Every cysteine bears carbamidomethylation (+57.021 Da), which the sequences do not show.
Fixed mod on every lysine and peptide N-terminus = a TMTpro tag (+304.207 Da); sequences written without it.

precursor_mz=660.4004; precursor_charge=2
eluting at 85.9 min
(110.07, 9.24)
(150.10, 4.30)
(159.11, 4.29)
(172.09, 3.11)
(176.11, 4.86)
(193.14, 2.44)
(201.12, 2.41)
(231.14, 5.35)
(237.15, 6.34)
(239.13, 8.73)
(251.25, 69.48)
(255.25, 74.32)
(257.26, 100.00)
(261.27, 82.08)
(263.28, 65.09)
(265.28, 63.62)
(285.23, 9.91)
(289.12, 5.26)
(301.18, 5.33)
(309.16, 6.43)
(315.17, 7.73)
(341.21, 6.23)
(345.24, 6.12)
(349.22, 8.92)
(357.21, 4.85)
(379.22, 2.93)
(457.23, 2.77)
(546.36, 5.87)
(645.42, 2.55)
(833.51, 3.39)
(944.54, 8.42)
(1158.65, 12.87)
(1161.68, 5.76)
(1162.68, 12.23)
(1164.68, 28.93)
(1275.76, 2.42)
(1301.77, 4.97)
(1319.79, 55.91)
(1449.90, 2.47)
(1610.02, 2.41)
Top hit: AGIVTSLQAR - very likely, 90%
Elemental formula: C51[13C]7H103N15[15N]2O17
Precursor error: -2.3 ppm
Intensity explained: 11%
Backbone bonds with an ion: 4 of 9
Taxon: Cricetulus griseus
Precursor neutral mass: 1318.786 Da
Order not fixed by the main ion series: G2-I3, T5-S6, L7-R10
Fragment assignments: y9 = 944.54, b3 = 546.36, b4 = 645.42, b6 = 833.51, parent = 1319.79

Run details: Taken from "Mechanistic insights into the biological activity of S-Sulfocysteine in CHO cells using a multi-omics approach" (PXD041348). The specimen is from Cricetulus griseus. Sample conditions: run type: fraction series; strain: CHO-K1 GS; material: cells; extract: tryptic peptides, high pH reversed-phase fraction; fraction: fraction 4. Enzymatic digestion was performed using trypsin. Instrument | timsTOF Pro.